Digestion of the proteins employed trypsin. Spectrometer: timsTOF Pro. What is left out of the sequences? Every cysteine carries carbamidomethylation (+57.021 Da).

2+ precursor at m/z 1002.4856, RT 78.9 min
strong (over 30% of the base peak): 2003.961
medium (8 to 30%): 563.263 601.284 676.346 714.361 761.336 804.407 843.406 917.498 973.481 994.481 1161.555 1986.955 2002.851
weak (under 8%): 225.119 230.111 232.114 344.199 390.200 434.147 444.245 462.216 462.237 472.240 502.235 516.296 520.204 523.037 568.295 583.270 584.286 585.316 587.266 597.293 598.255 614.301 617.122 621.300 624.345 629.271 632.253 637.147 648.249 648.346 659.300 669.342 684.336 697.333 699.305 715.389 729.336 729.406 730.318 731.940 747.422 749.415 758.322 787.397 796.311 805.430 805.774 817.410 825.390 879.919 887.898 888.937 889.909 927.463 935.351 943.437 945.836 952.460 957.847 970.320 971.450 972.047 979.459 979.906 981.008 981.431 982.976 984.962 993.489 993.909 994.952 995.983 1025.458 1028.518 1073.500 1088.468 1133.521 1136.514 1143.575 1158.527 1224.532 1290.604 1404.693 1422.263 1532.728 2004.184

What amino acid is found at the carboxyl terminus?
Lysine [K].

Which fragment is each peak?
- 462.216: y4
- 563.263: y5 +T
- 676.346: y6 +L
- 804.407: y7 +Q
- 917.498: y8 +L
- 1161.555: y10 +DE
- 1290.604: y11 +E
- 1532.728: y13 +EL
- 230.111: b2 +TQ
- 472.240: b4 +LE
- 601.284: b5 +E
- 714.361: b6 +L
- 843.406: b7 +E
- 1028.518: y9-H2O
- 943.437: y16-NH3(2+)
- 583.270: b5-H2O
- 697.333: b6-NH3
- 825.390: b7-H2O
- 444.245: a4
- 993.489: parent-H2O(2+)
- 2003.961: parent

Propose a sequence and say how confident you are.
TQLEELEDELQLTEDAK
How sure: high, 99%
Runners-up: none

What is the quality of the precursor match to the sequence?
Calculation gives m/z 1002.4864, hence an error of -0.8 ppm.

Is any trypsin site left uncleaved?
Zero missed sites.